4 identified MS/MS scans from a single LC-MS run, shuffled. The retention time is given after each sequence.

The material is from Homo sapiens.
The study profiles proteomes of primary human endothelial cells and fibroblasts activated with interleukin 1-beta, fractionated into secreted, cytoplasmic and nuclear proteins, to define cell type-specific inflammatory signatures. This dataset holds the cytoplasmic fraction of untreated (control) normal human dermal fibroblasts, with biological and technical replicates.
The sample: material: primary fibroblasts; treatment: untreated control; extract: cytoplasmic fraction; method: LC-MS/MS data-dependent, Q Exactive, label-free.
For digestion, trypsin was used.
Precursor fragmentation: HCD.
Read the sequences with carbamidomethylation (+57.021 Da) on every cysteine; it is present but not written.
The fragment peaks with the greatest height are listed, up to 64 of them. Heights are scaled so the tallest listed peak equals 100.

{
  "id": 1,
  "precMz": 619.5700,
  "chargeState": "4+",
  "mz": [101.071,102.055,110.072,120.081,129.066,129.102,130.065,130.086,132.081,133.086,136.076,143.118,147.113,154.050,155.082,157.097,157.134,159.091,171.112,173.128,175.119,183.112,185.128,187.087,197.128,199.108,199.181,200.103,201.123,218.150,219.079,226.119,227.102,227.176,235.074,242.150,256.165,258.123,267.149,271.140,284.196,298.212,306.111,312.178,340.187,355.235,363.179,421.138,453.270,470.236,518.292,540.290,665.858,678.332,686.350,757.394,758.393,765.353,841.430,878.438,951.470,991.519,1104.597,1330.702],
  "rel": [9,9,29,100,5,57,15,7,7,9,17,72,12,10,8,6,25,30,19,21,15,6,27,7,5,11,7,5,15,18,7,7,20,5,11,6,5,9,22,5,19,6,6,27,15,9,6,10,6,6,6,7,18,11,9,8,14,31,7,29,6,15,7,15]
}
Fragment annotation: a2 at 143.118; y1-H2O at 129.102; y7 at 765.353; immonium W at 159.091; y8 at 878.438; b2 at 171.112; b3 at 284.196; y2 at 218.150; y12^2 at 665.858; y12 at 1330.702; y2-NH3 at 201.123; y9 at 991.519; int PEL at 340.187; y1 at 147.113; int SM[+15.9949]AD at 421.138; b4 at 355.235; immonium E at 102.055; y1-NH3 at 130.086; y10 at 1104.597; int ILA at 298.212; int PELL at 453.270; int SM[+15.9949]A at 306.111; y5 at 518.292; int AIA at 256.165
Proposed sequence: GILAIAWSM[+15.9949]ADPELLLSCGKDAK
Match probability: 99%
Not ruled out: -
tR = 220.4 min

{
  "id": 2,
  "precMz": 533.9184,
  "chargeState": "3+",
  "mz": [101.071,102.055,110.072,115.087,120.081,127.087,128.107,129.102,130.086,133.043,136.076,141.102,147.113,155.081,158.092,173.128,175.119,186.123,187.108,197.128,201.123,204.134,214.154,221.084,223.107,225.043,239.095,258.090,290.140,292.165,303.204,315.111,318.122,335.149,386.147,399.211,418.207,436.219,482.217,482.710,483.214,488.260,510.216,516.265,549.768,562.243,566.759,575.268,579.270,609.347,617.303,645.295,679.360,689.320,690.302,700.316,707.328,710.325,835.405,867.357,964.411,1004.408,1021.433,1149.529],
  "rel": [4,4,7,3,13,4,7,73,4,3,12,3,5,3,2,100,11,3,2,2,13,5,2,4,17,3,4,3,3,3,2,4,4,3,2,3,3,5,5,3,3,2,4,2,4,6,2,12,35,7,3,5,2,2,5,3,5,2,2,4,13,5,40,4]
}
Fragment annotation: a2 at 173.128; y8 at 1021.433; y4 at 579.270; b2 at 201.123; y7 at 964.411; immonium F at 120.081; y9^2 at 575.268; immonium Y at 136.076; y1 at 175.119; y4-NH3 at 562.243; int SYKG at 436.219; y3 at 482.217; y8-NH3 at 1004.408; y5 at 707.328; y5-NH3 at 690.302; immonium Q at 101.071; y9 at 1149.529; y2-NH3 at 318.122; y6 at 867.357; int GP-CO at 127.087; int GPC at 315.111; int YK at 292.165; y2 at 335.149; y7^2 M+1 at 483.214; y7^2 at 482.710; int PC at 258.090; int KG at 186.123; immonium C(cam) at 133.043; y11^2 at 700.316; int GP at 155.081; y4^2 at 290.140; int PCQ at 386.147; y9-NH3^2 at 566.759; y1-NH3 at 158.092
Proposed sequence: SLSYKGPCQPFCR
Match probability: 99%
Not ruled out: -
tR = 47.9 min

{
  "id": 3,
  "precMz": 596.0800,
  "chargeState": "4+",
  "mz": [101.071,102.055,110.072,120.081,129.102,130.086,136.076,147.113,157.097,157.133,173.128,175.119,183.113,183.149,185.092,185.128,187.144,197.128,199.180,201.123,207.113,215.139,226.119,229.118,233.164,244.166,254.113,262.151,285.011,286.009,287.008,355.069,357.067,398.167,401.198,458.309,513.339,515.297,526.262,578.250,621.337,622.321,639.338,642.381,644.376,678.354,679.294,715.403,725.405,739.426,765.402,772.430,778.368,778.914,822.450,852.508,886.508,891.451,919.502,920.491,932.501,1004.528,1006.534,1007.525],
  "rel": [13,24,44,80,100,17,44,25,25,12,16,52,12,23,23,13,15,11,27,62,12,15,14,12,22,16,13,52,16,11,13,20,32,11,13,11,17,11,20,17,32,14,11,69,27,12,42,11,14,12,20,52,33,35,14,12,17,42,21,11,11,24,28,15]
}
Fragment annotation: b6 at 642.381; y1 at 175.119; y2 at 262.151; y6 at 679.294; y8 at 891.451; y7 at 778.368; y9 at 1004.528; immonium E at 102.055; y14^2 at 765.402; int PGENK at 526.262; y5 at 578.250; b5 at 513.339; b8 at 852.508; b7 at 739.426; int PGEN at 398.167
Proposed sequence: KITGIEPLPGENKILVTSNDSR
Match probability: 99%
Not ruled out: -
Another precursor seems to contribute: SPSFGAGEGLLR [z=2] - b2 at 185.092; y4 at 458.309; y6 at 644.376; y7 at 715.403; y8 at 772.430; y9 at 919.502; y10 at 1006.534
tR = 93.3 min

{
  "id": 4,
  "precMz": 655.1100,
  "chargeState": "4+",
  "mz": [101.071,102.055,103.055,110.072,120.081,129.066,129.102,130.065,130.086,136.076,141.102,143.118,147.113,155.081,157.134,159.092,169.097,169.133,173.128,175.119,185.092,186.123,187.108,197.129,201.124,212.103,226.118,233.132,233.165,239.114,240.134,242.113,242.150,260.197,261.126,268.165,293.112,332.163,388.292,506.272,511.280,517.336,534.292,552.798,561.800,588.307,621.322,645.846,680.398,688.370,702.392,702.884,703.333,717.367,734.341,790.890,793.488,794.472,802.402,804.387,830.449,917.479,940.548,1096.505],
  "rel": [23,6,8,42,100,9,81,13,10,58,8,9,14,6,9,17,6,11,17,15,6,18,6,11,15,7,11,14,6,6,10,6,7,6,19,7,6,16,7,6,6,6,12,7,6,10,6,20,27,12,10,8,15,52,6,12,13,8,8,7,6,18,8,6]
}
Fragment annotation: immonium F at 120.081; y1-H2O at 129.102; immonium Y at 136.076; immonium H at 110.072; y5 at 680.398; immonium Q at 101.071; b12-H2O^2 at 645.846; b2 at 261.126; int TV-CO at 173.128; b3 at 332.163; int TV at 201.124; y1 at 147.113; a2 at 233.132; y6 at 793.488; int IYEK at 534.292; b6 at 688.370; b2-CH4SO at 197.129; y1-NH3 at 130.086; b13-H2O^2 at 702.392; y7 at 940.548; b13-NH3^2 at 702.884; int LQ at 242.150; y3 at 388.292; b10-H2O^2 at 552.798; b3-CH4SO at 268.165; int VS-H2O at 169.097; int VS at 187.108; b10^2 at 561.800; int HT at 239.114; b15-H2O^2 at 830.449; immonium E at 102.055; y2 at 260.197; int YE at 293.112; b9^2 at 511.280; y4 at 517.336
Proposed sequence: M[+15.9949]LALKDPVHTVSLQQFIYEKLK
Match probability: 90%
Not ruled out: -
tR = 159.2 min